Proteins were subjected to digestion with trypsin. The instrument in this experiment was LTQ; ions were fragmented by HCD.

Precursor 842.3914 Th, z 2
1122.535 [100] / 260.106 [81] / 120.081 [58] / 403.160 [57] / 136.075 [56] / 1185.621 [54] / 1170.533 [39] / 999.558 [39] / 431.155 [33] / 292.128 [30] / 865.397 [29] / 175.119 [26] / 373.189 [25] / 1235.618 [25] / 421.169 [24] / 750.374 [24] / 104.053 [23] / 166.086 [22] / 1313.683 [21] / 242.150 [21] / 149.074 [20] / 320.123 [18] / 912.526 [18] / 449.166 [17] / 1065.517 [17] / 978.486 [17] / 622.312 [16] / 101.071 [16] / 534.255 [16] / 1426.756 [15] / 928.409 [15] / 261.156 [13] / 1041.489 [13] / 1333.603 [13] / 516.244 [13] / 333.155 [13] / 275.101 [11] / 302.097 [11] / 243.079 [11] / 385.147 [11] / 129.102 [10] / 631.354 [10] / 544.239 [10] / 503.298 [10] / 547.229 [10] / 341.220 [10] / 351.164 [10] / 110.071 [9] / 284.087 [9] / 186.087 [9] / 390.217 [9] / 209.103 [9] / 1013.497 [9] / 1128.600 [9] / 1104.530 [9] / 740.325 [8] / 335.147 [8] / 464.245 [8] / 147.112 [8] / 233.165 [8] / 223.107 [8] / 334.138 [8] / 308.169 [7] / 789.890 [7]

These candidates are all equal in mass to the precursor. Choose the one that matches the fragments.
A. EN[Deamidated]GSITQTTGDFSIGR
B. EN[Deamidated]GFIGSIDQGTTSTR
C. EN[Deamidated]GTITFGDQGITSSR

Answer: B

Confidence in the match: high
Explained peaks: 101.071 imm Q; 120.081 imm F; 175.119 y1; 284.087 b3-H2O; 302.097 b3; 320.123 int. N[Deamidated]GF; 421.169 a4; 431.155 b4-H2O; 449.166 b4; 464.245 y4; 544.239 b5-H2O; 622.312 y6; 750.374 y7; 865.397 y8; 978.486 y9; 1065.517 y10; 1104.530 y11-H2O; 1122.535 y11; 1235.618 y12